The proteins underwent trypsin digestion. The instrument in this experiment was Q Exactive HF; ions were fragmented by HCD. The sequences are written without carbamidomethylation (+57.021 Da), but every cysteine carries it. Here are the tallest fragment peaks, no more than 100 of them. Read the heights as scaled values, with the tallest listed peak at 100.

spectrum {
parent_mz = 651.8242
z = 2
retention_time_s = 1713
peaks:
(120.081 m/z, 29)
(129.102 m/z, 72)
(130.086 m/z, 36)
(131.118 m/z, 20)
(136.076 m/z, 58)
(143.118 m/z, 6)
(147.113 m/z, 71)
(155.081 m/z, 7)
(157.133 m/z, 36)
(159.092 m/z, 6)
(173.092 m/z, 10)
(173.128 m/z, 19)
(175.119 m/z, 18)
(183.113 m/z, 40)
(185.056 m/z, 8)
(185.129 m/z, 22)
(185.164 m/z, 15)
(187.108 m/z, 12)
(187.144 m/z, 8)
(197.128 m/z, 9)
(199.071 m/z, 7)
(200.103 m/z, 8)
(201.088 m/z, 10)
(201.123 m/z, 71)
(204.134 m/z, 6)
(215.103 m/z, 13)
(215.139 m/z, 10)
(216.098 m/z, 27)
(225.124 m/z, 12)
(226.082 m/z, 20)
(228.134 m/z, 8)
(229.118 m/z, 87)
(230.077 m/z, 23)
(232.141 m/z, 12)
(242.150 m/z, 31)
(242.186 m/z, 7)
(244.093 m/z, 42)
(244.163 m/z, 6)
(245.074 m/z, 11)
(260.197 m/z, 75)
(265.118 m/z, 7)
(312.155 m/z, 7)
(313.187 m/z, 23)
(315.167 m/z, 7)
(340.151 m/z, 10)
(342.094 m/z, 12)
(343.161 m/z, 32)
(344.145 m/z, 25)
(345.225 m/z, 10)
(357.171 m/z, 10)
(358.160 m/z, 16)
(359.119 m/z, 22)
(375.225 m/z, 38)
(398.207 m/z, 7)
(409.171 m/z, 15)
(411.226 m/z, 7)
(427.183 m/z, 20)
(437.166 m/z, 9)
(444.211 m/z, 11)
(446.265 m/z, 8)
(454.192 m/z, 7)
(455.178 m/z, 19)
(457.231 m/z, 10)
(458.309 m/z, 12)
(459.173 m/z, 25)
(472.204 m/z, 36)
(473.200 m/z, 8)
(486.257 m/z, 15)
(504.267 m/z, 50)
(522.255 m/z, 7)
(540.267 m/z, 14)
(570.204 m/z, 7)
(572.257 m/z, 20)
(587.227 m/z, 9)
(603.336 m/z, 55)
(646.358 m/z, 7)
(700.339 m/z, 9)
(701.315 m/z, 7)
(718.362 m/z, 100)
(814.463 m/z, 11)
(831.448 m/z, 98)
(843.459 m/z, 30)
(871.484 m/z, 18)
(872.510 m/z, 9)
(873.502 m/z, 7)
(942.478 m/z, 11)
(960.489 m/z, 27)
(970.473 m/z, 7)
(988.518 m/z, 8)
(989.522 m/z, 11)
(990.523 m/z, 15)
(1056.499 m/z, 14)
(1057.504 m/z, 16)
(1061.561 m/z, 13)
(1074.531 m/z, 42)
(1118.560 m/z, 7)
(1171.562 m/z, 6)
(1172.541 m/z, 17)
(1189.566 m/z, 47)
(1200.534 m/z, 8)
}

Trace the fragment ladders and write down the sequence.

The precursor has m/z 651.8242 and charge 2+, which gives a neutral mass of 1301.634 Da.

y series read C-terminus first; origin at water plus a proton (19.018):
y1 147.113: +128.095 = K
y2 260.197: +113.084 = L/I
y3 375.225: +115.028 = D
y4 504.267: +129.042 = E
y5 603.336: +99.069 = V
y6 718.362: +115.026 = D
y7 831.448: +113.086 = L/I
y8 960.489: +129.041 = E
y9 1074.531: +114.042 = N
y10 1189.566: +115.035 = D
Last y -> MH+ (whole peptide): 113.08 = L/I

b series (read from the N-terminus; start 1.007, a proton):
b2 229.118: +228.111 = perhaps D + L/I, or E + V, or M + P (order unknown)
b3 343.161: +114.043 = N
b4 472.204: +129.043 = E

Matched peptide: LDNELDVEDLK. Calculated mass: 1301.635 Da. Note that the steps do not separate L from I.

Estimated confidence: 0.99
Peak annotations: [(718.362, "y(6)+"), (831.448, "y(7)+"), (229.118, "b(2)+"), (260.197, "y(2)+"), (129.102, "y(1)-H2O+"), (147.113, "y(1)+"), (201.123, "a(2)+"), (603.336, "y(5)+"), (504.267, "y(4)+"), (1189.566, "y(10)+"), (244.093, "int NE"), (1074.531, "y(9)+"), (375.225, "y(3)+"), (472.204, "b(4)+"), (130.086, "y(1)-NH3+"), (343.161, "b(3)+"), (216.098, "int NE-CO"), (960.489, "y(8)+"), (344.145, "int DVE"), (459.173, "int DVED"), (230.077, "int DN"), (359.119, "int DNE"), (226.082, "int NE-H2O"), (455.178, "b(4)-NH3+"), (1172.541, "y(10)-NH3+"), (358.160, "int ELD"), (1057.504, "y(9)-NH3+"), (486.257, "y(4)-H2O+"), (215.103, "int DV"), (187.108, "int DV-CO"), (942.478, "y(8)-H2O+"), (444.211, "a(4)+"), (340.151, "int ELD-H2O"), (457.231, "int ELDV"), (454.192, "b(4)-H2O+"), (242.186, "y(2)-H2O+"), (315.167, "a(3)+")]